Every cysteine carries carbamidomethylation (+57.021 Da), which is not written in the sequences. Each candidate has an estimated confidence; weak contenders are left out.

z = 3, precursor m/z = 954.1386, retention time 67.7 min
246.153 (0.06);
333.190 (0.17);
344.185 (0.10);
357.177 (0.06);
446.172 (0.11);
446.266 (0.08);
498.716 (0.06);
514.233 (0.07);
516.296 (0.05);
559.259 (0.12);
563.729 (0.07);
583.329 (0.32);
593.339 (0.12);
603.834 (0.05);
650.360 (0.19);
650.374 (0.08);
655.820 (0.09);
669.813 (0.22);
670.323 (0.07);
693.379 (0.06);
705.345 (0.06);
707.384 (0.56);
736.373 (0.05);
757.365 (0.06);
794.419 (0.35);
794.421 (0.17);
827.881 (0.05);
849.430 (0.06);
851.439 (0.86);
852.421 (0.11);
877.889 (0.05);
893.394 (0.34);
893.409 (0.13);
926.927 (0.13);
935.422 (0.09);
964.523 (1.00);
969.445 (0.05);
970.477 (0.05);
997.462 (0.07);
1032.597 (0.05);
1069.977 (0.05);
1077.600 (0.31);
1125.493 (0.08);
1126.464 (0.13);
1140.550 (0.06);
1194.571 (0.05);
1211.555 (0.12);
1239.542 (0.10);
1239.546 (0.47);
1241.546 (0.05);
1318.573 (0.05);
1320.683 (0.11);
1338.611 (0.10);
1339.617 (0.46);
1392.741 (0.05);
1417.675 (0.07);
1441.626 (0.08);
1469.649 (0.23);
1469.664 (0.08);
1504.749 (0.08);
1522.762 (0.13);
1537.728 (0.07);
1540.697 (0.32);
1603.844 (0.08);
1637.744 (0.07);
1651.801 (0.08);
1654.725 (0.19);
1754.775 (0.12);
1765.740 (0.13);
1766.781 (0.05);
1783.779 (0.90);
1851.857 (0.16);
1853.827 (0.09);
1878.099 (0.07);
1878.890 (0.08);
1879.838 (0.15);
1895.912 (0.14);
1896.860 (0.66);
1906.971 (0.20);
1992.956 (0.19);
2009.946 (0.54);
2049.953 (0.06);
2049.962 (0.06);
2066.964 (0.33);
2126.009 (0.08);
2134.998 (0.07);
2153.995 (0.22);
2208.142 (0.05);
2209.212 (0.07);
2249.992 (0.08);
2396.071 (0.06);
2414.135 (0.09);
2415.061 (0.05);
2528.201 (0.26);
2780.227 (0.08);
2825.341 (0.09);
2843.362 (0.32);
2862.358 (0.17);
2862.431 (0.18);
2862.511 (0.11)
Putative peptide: MAQDHPDYPALVMANEILGSGGFLSAR [0.99]
Mods: none; Chemical formula: C125H194N34O39S2; Error: +8.9 ppm; Bond coverage: 17 of 26; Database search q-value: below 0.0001; Taxon: Chryseobacterium nematophagum; Observed mass: 2859.394 Da; Stretches of unproven order: M1-D4, H5-A10, A26-R27
Identified fragments: y10+ = 964.523, b16+ = 1783.779, y9+ = 851.439, b17+ = 1896.860, y7+ = 707.384, b18+ = 2009.946, b11+ = 1239.546, y8+ = 794.419, b19+ = 2066.964, b14+ = 1540.697, internal PALVMA = 583.329, y11+ = 1077.600, b24+ = 2528.201, b13+ = 1469.649, b20+ = 2153.995, b12++ = 669.813, b15+ = 1654.725, y6+ = 650.360, b18-NH3+ = 1992.956, y3+ = 333.190, b17-NH3+ = 1879.838, b16-H2O+ = 1765.740, y15+ = 1522.762, b10+ = 1126.464, a11+ = 1211.555, y5+ = 593.339, b4+ = 446.172, y13+ = 1320.683, b12+ = 1338.611, b22-H2O+ = 2249.992, y4+ = 446.266, y16-H2O+ = 1603.844, y15-H2O+ = 1504.749, a20+ = 2126.009, b10++ = 563.729, y2+ = 246.153, b19-NH3+ = 2049.953, internal NEI = 357.177, b16-NH3+ = 1766.781, y12++ = 603.834, b15++ = 827.881

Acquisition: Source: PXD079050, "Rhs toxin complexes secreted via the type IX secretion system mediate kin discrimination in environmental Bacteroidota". The sample derives from Chryseobacterium nematophagum. Experimental condition: material: culture supernatant (secreted proteins); time: overnight culture; extract: TCA precipitation. Peptides were produced with trypsin as the protease. Source instrument: timsTOF HT.